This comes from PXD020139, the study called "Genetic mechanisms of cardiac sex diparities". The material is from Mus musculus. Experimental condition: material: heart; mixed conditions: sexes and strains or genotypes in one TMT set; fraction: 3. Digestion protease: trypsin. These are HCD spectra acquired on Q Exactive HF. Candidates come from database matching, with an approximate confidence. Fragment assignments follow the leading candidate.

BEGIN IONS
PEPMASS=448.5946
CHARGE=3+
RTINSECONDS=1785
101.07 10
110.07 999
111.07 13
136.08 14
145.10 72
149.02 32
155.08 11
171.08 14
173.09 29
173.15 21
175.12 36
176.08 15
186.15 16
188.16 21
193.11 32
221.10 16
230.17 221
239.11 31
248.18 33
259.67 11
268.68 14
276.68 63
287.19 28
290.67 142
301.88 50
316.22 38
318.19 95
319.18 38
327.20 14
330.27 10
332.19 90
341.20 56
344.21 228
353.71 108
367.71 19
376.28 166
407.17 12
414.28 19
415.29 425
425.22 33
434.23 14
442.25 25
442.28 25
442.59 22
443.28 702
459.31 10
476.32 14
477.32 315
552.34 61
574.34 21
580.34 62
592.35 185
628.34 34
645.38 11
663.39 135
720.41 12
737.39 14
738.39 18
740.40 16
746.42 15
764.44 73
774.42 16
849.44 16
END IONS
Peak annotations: {"Imm-H": 110.07, "int. TA-CO": 145.10, "int. TA-H2O": 155.08, "int. TA": 173.09, "int. HT-H2O": 221.10, "intact tag": 230.17, "int. HT": 239.11, "b1+": 287.19, "b4++": 290.67, "a2+": 316.22, "b5++": 341.20, "b2+": 344.21, "b6-H2O++": 367.71, "y1+": 376.28, "a3+": 415.29, "b7-H2O++": 425.22, "b7++": 434.23, "y6-H2O++": 442.25, "p-H2O+++": 442.59, "b3+": 443.28, "y2-H2O+": 459.31, "y2+": 477.32, "a4+": 552.34, "y3-H2O+": 574.34, "b4+": 580.34, "y3+": 592.35, "y4-H2O+": 645.38, "y4+": 663.39, "y5-H2O+": 746.42, "y5+": 764.44, "b7-H2O+": 849.44}
Sequences that fit:
* [+229.1629]-GGVHTADTK[+229.1629] (confidence 99%)
Modified residues: a TMT 6/10/11-plex tag on the N-terminus and a TMT 6/10/11-plex tag on K9 | Precursor mass error: +0.7 ppm | Share of listed intensity explained: 82% | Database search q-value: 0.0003 | Precursor neutral mass: 1342.762 Da